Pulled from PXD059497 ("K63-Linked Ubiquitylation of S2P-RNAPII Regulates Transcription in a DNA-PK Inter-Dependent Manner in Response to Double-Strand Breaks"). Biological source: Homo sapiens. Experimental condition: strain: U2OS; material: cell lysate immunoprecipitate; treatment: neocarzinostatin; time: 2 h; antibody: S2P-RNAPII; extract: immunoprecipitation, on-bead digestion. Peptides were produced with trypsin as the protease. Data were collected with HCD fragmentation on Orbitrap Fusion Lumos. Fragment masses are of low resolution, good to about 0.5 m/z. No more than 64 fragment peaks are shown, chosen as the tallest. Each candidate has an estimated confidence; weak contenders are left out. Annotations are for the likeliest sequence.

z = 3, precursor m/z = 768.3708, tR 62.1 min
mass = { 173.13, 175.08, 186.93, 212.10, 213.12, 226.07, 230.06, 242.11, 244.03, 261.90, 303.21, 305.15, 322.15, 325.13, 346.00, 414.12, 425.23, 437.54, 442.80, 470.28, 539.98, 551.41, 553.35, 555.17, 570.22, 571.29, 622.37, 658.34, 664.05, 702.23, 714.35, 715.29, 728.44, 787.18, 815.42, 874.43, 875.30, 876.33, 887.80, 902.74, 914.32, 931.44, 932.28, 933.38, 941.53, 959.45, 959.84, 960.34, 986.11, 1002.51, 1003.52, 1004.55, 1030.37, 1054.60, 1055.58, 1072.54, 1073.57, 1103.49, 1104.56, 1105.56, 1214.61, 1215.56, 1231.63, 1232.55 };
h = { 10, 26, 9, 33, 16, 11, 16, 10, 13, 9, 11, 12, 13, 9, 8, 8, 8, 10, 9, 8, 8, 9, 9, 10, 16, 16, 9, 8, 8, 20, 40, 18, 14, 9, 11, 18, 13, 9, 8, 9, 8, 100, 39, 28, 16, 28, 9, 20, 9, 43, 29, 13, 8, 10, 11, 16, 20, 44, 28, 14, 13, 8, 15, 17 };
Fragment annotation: 931.44 is y8; 1103.49 is y10; 1002.51 is y9; 714.35 is y6; 932.28 is y8 isotope; 1003.52 is y9 isotope; 1104.56 is y10 isotope; 959.45 is b9; 175.08 is y1; 702.23 is b6; 874.43 is y7; 570.22 is y4; 1072.54 is b10; 941.53 is b9-H2O; 1231.63 is y11; 322.15 is y2; 244.03 is b2; 305.15 is y2-NH3; 226.07 is b2-H2O; 815.42 is b7; 1030.37 is y19(2+); 914.32 is y8-NH3
Suggested sequence: KDIEDTLSGIQTAGC[+57.0215]GSTFFR
Confidence: 99%
Other contenders: none close
Modified residues: carbamidomethylation on C15; Formula: C98H155N27O35S; Calculated monoisotopic mass: 2302.0900 Da; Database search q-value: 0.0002; Species: Homo sapiens